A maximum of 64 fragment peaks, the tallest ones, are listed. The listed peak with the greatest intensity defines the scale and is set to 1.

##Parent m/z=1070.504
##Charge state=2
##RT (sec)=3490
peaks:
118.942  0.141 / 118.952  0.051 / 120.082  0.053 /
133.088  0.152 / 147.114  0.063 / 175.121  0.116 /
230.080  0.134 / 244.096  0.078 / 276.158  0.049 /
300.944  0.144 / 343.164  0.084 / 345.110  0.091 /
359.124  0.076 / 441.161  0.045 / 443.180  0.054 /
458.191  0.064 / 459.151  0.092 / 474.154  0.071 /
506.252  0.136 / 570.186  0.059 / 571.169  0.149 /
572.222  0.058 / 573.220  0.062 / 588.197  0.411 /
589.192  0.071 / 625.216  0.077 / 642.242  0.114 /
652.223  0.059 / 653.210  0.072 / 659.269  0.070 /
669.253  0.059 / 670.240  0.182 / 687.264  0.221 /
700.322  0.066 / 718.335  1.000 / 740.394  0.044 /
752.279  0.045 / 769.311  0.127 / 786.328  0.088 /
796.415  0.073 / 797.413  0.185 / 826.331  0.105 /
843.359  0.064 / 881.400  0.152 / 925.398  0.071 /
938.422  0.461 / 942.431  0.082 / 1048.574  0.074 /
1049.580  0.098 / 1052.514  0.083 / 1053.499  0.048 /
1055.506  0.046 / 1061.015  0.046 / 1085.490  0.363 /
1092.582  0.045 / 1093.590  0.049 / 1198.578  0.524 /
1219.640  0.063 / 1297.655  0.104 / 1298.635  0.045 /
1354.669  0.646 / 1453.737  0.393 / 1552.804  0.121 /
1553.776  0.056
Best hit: NDDNEVVGVLFGYPDTEEK, 99%
Formula: C93H138N22O36
Observed mass: 2138.993 Da
Order not shown by the fragments: N1-D2, P14-D15, T16-E17
Labelled peaks:
147.114	y1
276.158	y2
506.252	y4
718.335	y6
881.400	y7
938.422	y8
1085.490	y9
1198.578	y10
1297.655	y11
1354.669	y12
1453.737	y13
1552.804	y14
230.080	b2
345.110	b3
459.151	b4
588.197	b5
687.264	b6
786.328	b7
843.359	b8
942.431	b9
1055.506	b10
700.322	y6-H2O
570.186	b5-H2O
571.169	b5-NH3
669.253	b6-H2O
670.240	b6-NH3
769.311	b7-NH3
826.331	b8-NH3
925.398	b9-NH3
659.269	a6
244.096	internal NE
343.164	internal NEV
359.124	internal DNE
443.180	internal PDTE
458.191	internal DNEV
474.154	internal DDNE
120.082	imm(F)

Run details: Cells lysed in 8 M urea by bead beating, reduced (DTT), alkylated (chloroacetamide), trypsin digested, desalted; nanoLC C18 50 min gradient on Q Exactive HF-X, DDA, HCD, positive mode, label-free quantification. Sample details: material: bacterial cells; medium: meat simulation medium; time: exponential growth phase. Protease: trypsin. Mass spectrometer: Q Exactive HF-X. Fragmentation method: HCD.